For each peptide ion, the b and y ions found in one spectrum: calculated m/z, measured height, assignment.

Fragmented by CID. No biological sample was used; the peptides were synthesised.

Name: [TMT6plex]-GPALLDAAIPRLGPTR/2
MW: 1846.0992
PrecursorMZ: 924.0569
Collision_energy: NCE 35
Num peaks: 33
287.192 1 b1+
373.219 1 y3+
430.241 3 y4+
455.282 3 b3+
526.322 4 y10++
543.325 5 y5+
568.366 6 b4+
640.378 4 y12++
652.898 3 b11++
681.450 5 b5+
696.920 5 y13++
699.426 2 y6+
709.440 1 b12++
732.438 2 y14++
737.951 5 b13++
780.965 9 y15++
786.477 2 b14++
796.477 100 y7+
837.001 12 b15++
867.514 7 b7+
909.563 7 y8+
938.551 6 b8+
980.600 2 y9+
1051.637 73 y10+
1148.688 1 b10+
1166.664 2 y11+
1279.748 2 y12+
1304.789 3 b11+
1392.832 6 y13+
1417.873 2 b12+
1463.869 1 y14+
1560.922 1 y15+
1672.995 3 b15+

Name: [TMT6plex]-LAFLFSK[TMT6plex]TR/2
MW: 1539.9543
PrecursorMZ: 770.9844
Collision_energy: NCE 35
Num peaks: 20
276.167 2 y2+
343.254 60 b1+
360.732 1 y4++
414.291 66 b2+
490.808 3 y6++
561.360 68 b3+
564.342 8 y7++
599.861 9 y8++
633.424 25 y3+
674.444 52 b4+
683.929 29 b8++
720.457 41 y4+
821.512 23 b5+
867.525 63 y5+
908.544 9 b6+
980.609 54 y6+
1127.677 69 y7+
1198.715 100 y8+
1265.802 7 b7+
1366.850 24 b8+

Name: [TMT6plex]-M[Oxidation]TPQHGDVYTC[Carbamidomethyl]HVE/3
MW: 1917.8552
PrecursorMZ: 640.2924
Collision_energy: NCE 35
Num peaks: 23
247.129 7 y2+
384.188 12 y3+
420.715 24 b5++
449.226 19 b6++
478.253 7 b2+
506.740 57 b7++
544.218 12 y4+
556.274 62 b8++
575.306 5 b3+
608.756 50 y10++
645.266 2 y5+
688.329 12 b10++
703.365 48 b4+
721.312 2 y12++
768.345 100 b11++
771.836 5 y13++
808.329 31 y6+
836.874 62 b12++
907.398 17 y7+
1022.425 12 y8+
1079.446 29 y9+
1111.540 2 b8+
1216.505 2 y10+

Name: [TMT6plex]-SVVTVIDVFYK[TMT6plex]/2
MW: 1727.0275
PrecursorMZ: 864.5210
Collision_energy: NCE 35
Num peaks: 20
317.202 16 b1+
376.276 23 y1+
416.271 31 b2+
515.339 42 b3+
539.339 36 y2+
616.387 42 b4+
686.407 47 y3+
715.455 54 b5+
785.476 100 y4+
828.539 39 b6+
900.503 51 y5+
943.566 90 b7+
1013.587 70 y6+
1042.635 31 b8+
1112.655 24 y7+
1189.703 22 b9+
1213.703 54 y8+
1312.771 31 y9+
1352.766 11 b10+
1411.840 11 y10+

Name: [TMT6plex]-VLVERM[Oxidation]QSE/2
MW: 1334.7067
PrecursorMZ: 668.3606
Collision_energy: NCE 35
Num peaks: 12
329.239 100 b1+
413.771 50 b5++
442.323 67 b2+
487.289 33 b6++
510.186 17 y4+
541.391 83 b3+
551.318 50 b7++
594.834 100 b8++
795.330 33 y6+
826.535 33 b5+
894.399 50 y7+
1007.483 100 y8+

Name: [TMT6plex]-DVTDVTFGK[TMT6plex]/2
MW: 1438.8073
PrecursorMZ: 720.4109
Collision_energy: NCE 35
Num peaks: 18
345.197 27 b1+
376.276 5 y1+
433.297 20 y2+
444.266 14 b2+
498.782 6 y7++
545.313 11 b3+
548.316 3 y8++
580.366 19 y3+
660.340 92 b4+
681.413 100 y4+
759.409 19 b5+
780.482 73 y5+
860.456 10 b6+
895.509 15 y6+
996.556 27 y7+
1007.525 7 b7+
1064.546 4 b8+
1095.625 13 y8+

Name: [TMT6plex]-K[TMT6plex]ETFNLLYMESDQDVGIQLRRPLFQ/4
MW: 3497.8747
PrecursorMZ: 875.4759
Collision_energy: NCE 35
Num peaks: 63
294.145 2 y2+
358.739 6 b2++
409.263 4 b3++
482.797 9 b4++
504.282 4 y4+
529.317 1 y8++
539.818 49 b5++
587.428 6 b1+
591.320 1 y15+++
596.361 76 b6++
614.370 4 y10++
634.334 1 y16+++
652.903 48 b7++
660.383 4 y5+
663.904 100 y11++
678.014 2 y17+++
716.471 3 b2+
721.417 6 y12++
734.434 48 b8++
770.063 2 y19+++
785.447 67 y13++
799.954 15 b9++
807.758 5 y20+++
816.484 6 y6+
817.518 5 b3+
842.960 10 y14++
845.772 4 y21+++
864.476 12 b10++
886.476 21 y15++
894.795 2 y22+++
907.992 5 b11++
928.478 1 y23+++
929.568 2 y7+
947.174 5 b20+++
950.997 26 y16++
964.587 6 b4+
965.505 27 b12++
971.492 3 y24+++
999.207 6 b21+++
1016.518 45 y17++
1029.535 14 b13++
1031.558 1 b22+++
1057.626 4 y8+
1078.630 11 b5+
1087.048 35 b14++
1098.049 77 y18++
1118.276 6 b24+++
1136.582 2 b15++
1154.591 37 y19++
1165.093 4 b16++
1170.711 2 y9+
1191.714 7 b6+
1211.133 8 y20++
1221.635 1 b17++
1227.732 2 y10+
1268.155 7 y21++
1304.798 7 b7+
1326.800 3 y11+
1341.689 3 y22++
1342.206 2 b19++
1392.213 3 y23++
1456.734 1 y24++
1467.861 3 b8+

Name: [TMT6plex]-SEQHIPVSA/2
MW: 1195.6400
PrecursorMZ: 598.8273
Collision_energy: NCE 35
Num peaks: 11
356.185 7 b4++
373.208 44 y4+
412.727 10 b5++
446.245 3 b2+
461.253 3 b6++
486.292 4 y5+
510.787 15 b7++
554.303 16 b8++
574.303 3 b3+
711.362 12 b4+
824.446 100 b5+

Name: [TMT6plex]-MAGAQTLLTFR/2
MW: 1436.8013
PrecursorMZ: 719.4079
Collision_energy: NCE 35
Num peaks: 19
322.187 5 y2+
361.211 50 b1+
423.235 9 y3+
432.248 29 b2+
489.269 25 b3+
536.319 13 y4+
560.306 28 b4+
649.403 13 y5+
688.365 45 b5+
750.451 17 y6+
789.413 49 b6+
878.509 20 y7+
902.497 58 b7+
949.547 16 y8+
1006.568 75 y9+
1015.581 48 b8+
1077.605 100 y10+
1116.628 19 b9+
1263.697 8 b10+

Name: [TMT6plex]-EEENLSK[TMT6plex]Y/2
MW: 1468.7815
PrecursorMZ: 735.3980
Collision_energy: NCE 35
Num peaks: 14
359.213 14 b1+
488.255 20 b2+
539.339 15 y2+
556.295 1 y7++
617.298 32 b3+
626.371 30 y3+
644.861 100 b7++
731.341 1 b4+
739.455 5 y4+
844.425 22 b5+
853.498 26 y5+
931.457 12 b6+
982.541 24 y6+
1111.583 19 y7+

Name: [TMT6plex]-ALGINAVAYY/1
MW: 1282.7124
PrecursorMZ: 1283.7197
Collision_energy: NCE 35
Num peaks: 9
414.291 6 b2+
471.313 7 b3+
584.397 20 b4+
698.440 40 b5+
769.477 72 b6+
868.545 100 b7+
939.582 100 b8+
983.520 2 y9+
1102.646 95 b9+

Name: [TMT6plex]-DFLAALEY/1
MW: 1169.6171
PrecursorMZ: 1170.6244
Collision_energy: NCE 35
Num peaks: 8
345.197 18 b1+
492.266 13 b2+
605.350 18 b3+
676.387 33 b4+
747.424 56 b5+
826.435 5 y7+
860.508 64 b6+
989.551 100 b7+

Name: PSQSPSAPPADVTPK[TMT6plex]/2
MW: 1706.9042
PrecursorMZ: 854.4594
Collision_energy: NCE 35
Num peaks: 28
313.151 7 b3+
376.276 11 y1+
400.183 10 b4+
473.328 36 y2+
478.784 1 y7++
497.235 2 b5+
527.311 28 y8++
562.829 2 y9++
574.376 15 y3+
584.267 3 b6+
655.305 54 b7+
673.445 18 y4+
698.388 2 y12++
752.357 5 b8+
762.417 3 y13++
788.472 7 y5+
805.933 4 y14++
859.509 1 y6+
920.447 2 b10+
956.561 8 y7+
1035.474 10 b11+
1053.614 100 y8+
1124.651 3 y9+
1134.543 3 b12+
1211.683 3 y10+
1235.590 3 b13+
1308.736 8 y11+
1395.768 2 y12+